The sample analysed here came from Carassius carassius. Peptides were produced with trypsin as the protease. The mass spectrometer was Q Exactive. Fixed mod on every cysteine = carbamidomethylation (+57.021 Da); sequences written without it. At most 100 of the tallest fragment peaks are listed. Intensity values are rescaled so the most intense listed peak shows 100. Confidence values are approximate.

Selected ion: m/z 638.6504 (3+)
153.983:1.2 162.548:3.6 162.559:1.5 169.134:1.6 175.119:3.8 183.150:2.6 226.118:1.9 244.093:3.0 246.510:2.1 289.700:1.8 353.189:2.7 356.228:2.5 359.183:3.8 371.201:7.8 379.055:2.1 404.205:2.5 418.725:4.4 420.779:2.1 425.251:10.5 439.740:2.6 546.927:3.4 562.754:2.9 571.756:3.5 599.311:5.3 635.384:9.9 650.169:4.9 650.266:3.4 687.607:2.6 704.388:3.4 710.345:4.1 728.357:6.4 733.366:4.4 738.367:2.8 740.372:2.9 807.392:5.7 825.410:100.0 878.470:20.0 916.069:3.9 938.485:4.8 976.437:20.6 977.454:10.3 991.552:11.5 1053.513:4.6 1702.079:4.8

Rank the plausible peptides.
  KNLS(ph)PLQDLPELDHSK, probability 99%

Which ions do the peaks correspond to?
b(2)-NH3: 226.118
int QD: 244.093
y(3)-H2O: 353.189
b(3): 356.228
y(3): 371.201
y(7)-H2O++: 404.205
b(4)-H3PO4: 425.251
b(8)-H3PO4++: 439.740
y(5): 599.311
b(6)-H3PO4: 635.384
y(6)-H2O: 710.345
y(6): 728.357
b(6): 733.366
y(7)-H2O: 807.392
y(7): 825.410
b(8)-H3PO4: 878.470
y(8): 938.485
b(8): 976.437
b(9)-H3PO4: 991.552
y(9): 1053.513

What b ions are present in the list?
b3, b6 and b8.